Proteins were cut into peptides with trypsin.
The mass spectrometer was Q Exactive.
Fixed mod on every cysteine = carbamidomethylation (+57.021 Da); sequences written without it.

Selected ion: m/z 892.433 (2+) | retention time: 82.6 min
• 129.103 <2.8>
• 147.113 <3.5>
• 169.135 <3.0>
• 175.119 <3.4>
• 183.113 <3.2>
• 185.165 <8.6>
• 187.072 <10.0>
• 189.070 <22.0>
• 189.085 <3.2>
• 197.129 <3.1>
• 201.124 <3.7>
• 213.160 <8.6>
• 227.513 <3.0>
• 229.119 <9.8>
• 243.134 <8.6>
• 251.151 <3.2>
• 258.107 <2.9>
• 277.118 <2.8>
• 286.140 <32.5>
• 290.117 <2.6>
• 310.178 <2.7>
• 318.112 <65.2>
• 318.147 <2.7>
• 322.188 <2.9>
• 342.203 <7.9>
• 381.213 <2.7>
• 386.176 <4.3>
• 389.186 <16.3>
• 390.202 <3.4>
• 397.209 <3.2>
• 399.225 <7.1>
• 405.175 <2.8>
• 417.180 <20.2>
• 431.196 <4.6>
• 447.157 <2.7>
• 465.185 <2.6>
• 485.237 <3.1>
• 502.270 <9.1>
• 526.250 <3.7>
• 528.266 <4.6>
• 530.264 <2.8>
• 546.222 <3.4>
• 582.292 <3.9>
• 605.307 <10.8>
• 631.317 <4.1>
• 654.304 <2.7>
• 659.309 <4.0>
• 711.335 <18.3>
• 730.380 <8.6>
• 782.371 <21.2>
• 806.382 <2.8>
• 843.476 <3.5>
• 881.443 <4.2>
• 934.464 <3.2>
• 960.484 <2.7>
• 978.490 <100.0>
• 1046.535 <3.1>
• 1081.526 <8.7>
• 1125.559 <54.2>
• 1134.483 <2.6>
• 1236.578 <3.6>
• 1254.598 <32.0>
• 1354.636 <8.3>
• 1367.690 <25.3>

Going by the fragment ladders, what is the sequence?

With m/z 892.433 and charge 2+, the precursor has a neutral mass of 1782.851 Da.

We read the y series from the C-terminus, starting from water plus a proton (19.018):
y1 147.113: +128.095 = K
y2 310.178: +163.065 = Y
y3 397.209: +87.031 = S
y4 526.250: +129.041 = E
y5 654.304: +128.054 = Q
y6 711.335: +57.031 = G
y7 782.371: +71.036 = A
y8 881.443: +99.072 = V
y9 978.490: +97.047 = P
y10 1125.559: +147.069 = F
y11 1254.598: +129.039 = E
y12 1367.690: +113.092 = L/I
Intact peptide (MH+) less the final y ion: 416.17 = a gap, not read here

b series | from N-terminus | start H+ (1.007):
b2 189.070: +188.063 = a gap consistent with G + M, or S + T
b3 318.112: +129.042 = E
b4 417.180: +99.068 = V
b5 530.264: +113.084 = L/I
b6 659.309: +129.045 = E
b7 806.382: +147.073 = F

That gives <188.063>EVLEFPVAGQESYK; these steps do not settle the rest. Read L as L or I.

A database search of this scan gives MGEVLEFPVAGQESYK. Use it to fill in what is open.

188.063: MG, 188.062 by calculation
The whole peptide comes to 1782.850 Da, against 1782.851 measured.

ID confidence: 99%
Peak assignments: y9 = 978.490 | b3 = 318.112 | y10 = 1125.559 | int GEV = 286.140 | y11 = 1254.598 | y12 = 1367.690 | b2 = 189.070 | y7 = 782.371 | b4 = 417.180 | y6 = 711.335 | a4 = 389.186 | int GE = 187.072 | int EV = 229.119 | a5 = 502.270 | int VL = 213.160 | int VL-CO = 185.165 | int LE = 243.134 | int EVL = 342.203 | int GEVL = 399.225 | y8 = 881.443 | a6 = 631.317 | b6 = 659.309 | int PVAGQE = 582.292 | y4 = 526.250 | int EV-CO = 201.124 | y11-H2O = 1236.578 | y1 = 147.113 | int LEF = 390.202 | y3 = 397.209 | int PV = 197.129 | int PV-CO = 169.135 | int QE = 258.107 | b5 = 530.264 | y1-H2O = 129.103 | b7 = 806.382 | int EF = 277.118 | y5 = 654.304 | y2 = 310.178 | y9-H2O = 960.484 | a3 = 290.117